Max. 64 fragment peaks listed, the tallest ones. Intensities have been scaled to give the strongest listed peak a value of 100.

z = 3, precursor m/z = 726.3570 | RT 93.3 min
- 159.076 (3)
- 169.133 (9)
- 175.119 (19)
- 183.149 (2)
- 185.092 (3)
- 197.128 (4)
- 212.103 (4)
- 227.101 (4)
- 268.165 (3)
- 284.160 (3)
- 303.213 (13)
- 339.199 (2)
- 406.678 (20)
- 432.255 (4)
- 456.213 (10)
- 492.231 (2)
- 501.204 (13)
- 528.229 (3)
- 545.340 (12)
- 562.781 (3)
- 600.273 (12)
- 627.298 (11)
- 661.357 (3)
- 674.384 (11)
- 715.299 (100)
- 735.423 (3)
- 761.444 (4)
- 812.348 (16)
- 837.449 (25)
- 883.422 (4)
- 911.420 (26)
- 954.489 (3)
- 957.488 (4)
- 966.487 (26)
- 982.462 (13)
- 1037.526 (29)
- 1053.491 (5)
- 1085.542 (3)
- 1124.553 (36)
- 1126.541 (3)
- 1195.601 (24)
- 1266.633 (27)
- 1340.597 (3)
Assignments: 175.12: y1 +R; 303.21: y2 +K; 432.26: y3 +E; 545.34: y4 +L; 674.38: y5 +E; 837.45: y6 +Y; 966.49: y7 +E; 1037.53: y8 +A; 1124.55: y9 +S; 562.78: y9++; 1195.60: y10 +A; 1266.63: y11 +A; 501.20: b4; 600.27: b5 +V; 715.30: b6 +D; 812.35: b7 +P; 406.68: b7++; 911.42: b8 +V; 456.21: b8++; 982.46: b9 +A; 1053.49: b10 +A; 1340.60: b13 +SAE; 883.42: a8; 159.08: int. AS; 169.13: int. PV-CO; 197.13: int. PV; 268.17: int. PVA
Proposed peptides: {"RNDDVDPVAASAEYELEKR": 0.99}
PTMs: none | Elemental formula: C91H145N27O35 | Error: +4.4 ppm | Intensity explained: 89% | Bonds covered: 15 of 18 | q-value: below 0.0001 | Source protein: Neurabin-1 (Ppp1r9a, H3BJD6) | Protein positions: 479-497 | Precursor neutral mass: 2176.049 Da

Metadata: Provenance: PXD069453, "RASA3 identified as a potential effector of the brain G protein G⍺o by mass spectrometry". Sample organism: Mus musculus. Experimental condition: material: whole brain lysate immunoprecipitate; treatment: control IgG IP; extract: gel plug in-gel tryptic digest. The proteins underwent trypsin digestion. Spectra from Q Exactive Plus.